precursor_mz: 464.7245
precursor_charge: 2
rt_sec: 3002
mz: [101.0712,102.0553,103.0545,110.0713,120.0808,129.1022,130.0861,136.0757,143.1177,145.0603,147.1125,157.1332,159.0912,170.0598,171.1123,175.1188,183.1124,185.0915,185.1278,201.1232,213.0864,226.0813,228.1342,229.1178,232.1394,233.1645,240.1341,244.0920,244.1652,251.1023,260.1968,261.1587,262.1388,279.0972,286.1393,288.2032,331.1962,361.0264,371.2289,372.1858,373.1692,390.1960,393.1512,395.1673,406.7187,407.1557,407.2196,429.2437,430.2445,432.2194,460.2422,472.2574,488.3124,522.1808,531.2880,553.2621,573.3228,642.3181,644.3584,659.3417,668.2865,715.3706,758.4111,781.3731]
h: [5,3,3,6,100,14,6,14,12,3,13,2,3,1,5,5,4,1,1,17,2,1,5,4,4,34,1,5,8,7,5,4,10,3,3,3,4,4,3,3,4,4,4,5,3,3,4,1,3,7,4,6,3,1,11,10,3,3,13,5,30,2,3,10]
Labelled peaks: immonium Q at 101.07; immonium F at 120.08; y1-H2O at 129.10; y1-NH3 at 130.09; immonium Y at 136.08; y1 at 147.11; internal-LD-CO at 201.12; internal-LD at 229.12; a2 at 233.16; internal-QD at 244.09; internal-DY-CO at 251.10; b2 at 261.16; y2 at 262.14; internal-DY at 279.10; y3-H2O at 372.19; y3-NH3 at 373.17; y3 at 390.20; internal-DYQ at 407.16; internal-DYQD at 522.18; y4 at 553.26; y5 at 668.29; y6 at 781.37
First choice: FLDYQDK
Confidence: 99%
Molecular formula: C43H61N9O14
Monoisotopic mass: 927.4338 Da
Explained intensity: 63%
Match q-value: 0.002
Measured neutral mass: 927.434 Da

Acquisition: Digested with trypsin. MS instrument: Q Exactive HF | fragmentation: HCD.